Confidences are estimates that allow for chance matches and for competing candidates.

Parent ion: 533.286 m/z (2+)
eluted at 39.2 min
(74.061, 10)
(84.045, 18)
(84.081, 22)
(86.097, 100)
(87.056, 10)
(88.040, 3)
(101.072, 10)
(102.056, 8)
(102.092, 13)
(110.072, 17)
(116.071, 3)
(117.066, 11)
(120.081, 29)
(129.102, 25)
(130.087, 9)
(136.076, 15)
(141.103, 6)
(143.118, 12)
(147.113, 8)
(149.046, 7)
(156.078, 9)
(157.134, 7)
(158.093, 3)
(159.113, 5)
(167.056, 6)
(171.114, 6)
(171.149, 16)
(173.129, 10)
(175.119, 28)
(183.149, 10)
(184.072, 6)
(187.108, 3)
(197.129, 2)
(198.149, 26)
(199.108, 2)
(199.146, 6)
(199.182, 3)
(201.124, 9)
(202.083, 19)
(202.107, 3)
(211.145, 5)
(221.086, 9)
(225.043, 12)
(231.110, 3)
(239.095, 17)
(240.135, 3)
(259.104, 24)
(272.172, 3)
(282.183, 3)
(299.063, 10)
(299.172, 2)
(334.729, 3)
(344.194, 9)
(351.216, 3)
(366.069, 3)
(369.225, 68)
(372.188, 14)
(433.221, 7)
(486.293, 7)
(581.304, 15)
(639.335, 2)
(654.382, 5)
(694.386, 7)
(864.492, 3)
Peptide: (+57.02)-SGGLLPDPPR [0.70]
Marked peaks: {"y(1)": 175.119, "y(2)": 272.172, "y(3)": 369.225, "y(5)": 581.304, "y(6)": 694.386, "y(8)": 864.492, "b(2)": 202.083, "b(3)": 259.104, "b(4)": 372.188, "y(1)-NH3": 158.093, "y(3)-H2O": 351.216, "b(2)-H2O": 184.072, "a(1)": 117.066, "a(3)": 231.110, "a(4)": 344.194, "int. GL-CO": 143.118, "int. GL": 171.114, "int. LP-CO": 183.149, "int. LP": 211.145, "imm L/I": 86.097, "imm D": 88.040}

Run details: Origin (species): Homo sapiens. Sample details: strain: THP-1; material: nuclear lysate; treatment: anti-QKI5 immunoprecipitation. Digest: trypsin. MS2 spectra: HCD, acquired on Q Exactive.